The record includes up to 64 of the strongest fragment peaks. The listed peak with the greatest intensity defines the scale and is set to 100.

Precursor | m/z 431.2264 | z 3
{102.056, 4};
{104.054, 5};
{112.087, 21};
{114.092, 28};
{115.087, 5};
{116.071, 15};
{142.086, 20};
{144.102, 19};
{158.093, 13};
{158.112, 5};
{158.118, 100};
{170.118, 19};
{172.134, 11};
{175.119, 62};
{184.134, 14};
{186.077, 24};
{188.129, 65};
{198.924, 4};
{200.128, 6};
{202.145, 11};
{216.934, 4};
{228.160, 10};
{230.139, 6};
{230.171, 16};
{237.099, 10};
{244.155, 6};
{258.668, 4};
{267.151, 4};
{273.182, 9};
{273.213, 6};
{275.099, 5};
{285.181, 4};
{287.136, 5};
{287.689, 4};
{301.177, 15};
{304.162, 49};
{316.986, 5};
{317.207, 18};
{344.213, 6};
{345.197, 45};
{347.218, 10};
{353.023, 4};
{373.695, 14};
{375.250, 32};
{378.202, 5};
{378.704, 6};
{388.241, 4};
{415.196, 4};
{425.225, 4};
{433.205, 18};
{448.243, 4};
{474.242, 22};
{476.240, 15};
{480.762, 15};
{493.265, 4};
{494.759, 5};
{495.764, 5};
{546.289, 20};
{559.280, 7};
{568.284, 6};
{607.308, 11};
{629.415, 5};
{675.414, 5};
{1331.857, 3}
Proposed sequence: (tmt)-DMNRLEER, probability 99%
Modified residues: a TMT 6/10/11-plex tag on the N-terminus
Bonds covered: 6 of 7
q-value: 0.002
Neutral mass: 1290.657 Da
Residues the ladder does not order: N3-R4
Explained peaks:
175.119 y1+
304.162 y2+
433.205 y3+
546.289 y4+
474.242 y7++
345.197 b1+
476.240 b2+
373.695 b4++
494.759 b6++
559.280 b7++
158.093 y1-NH3+
287.136 y2-NH3+
415.196 y3-H2O+
448.243 a2+
425.225 precursor-H2O+++
102.056 imm(E)
104.054 imm(M)
112.087 imm(R-NH3)
230.171 cleaved tag

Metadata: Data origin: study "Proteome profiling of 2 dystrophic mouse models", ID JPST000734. Derived from Mus musculus. Sample conditions: strain: C57BL/6 background; material: tibialis anterior muscle; health: mixed: healthy and Duchenne muscular dystrophy models; time: 16 weeks of age; multiplexed genotypes: wild type, mdx, mdx52 (3 mice each); fraction: IEF fraction 55. Peptides were produced with trypsin as the protease. Fragmentation was carried out by HCD, with Q Exactive as the instrument.